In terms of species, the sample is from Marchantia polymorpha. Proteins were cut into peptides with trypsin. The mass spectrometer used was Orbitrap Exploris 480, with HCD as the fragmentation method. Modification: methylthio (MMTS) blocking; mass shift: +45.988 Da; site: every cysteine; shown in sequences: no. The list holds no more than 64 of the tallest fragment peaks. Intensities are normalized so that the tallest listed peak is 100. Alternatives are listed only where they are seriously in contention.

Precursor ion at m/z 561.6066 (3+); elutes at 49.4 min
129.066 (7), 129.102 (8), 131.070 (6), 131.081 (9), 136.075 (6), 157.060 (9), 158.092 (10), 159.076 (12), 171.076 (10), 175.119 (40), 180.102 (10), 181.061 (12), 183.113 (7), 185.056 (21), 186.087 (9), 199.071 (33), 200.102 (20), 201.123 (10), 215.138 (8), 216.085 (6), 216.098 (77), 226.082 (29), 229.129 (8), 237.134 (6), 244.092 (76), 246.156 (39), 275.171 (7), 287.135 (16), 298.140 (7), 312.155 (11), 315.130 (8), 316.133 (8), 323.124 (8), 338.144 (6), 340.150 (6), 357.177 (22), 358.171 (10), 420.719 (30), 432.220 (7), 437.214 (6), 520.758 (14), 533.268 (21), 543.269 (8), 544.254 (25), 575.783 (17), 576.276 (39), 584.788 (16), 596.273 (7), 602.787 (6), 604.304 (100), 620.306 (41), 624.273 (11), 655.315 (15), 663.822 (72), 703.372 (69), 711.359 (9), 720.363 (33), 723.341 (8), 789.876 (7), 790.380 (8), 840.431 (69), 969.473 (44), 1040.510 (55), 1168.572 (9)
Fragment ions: y1 +R at 175.119; y3 +QE at 432.220; y4 +T at 533.268; y5 +A at 604.304; y6 +V at 703.372; y7 +H at 840.431; y7++ at 420.719; y8 +E at 969.473; y9 +A at 1040.510; y9++ at 520.758; y10 +Q at 1168.572; y10++ at 584.788; y11++ +A at 620.306; y12++ +S at 663.822; y13++ +L at 720.363; b2 +NE at 244.092; b3 +L at 357.177; b11++ at 575.783; y1-NH3 at 158.092; y2-NH3 at 287.135; y10-NH3++ at 576.276; y12-NH3++ at 655.315; y13-H2O++ at 711.359; b2-H2O at 226.082; b3-NH3 at 340.150; a2 at 216.098; internal SA-CO at 131.081; internal SA at 159.076; internal LS-H2O at 183.113; internal AQ at 200.102; internal LS at 201.123; internal HV at 237.134; internal AEH at 338.144; internal SAQA at 358.171; internal AEHV at 437.214
Candidates, best first:
- NELSAQAEHVATQER (prob. 99%)
Mods: none; Molecular formula: C68H111N23O27; Explained intensity: 76%; Bond coverage: 12 of 14; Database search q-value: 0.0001; From protein: Uncharacterized protein (AXG93_163s1270, A0A176VCA7); Position in protein: 523-537; Taxon: Marchantia polymorpha; Precursor neutral mass: 1681.798 Da; Order not shown by the fragments: N1-E2, Q13-E14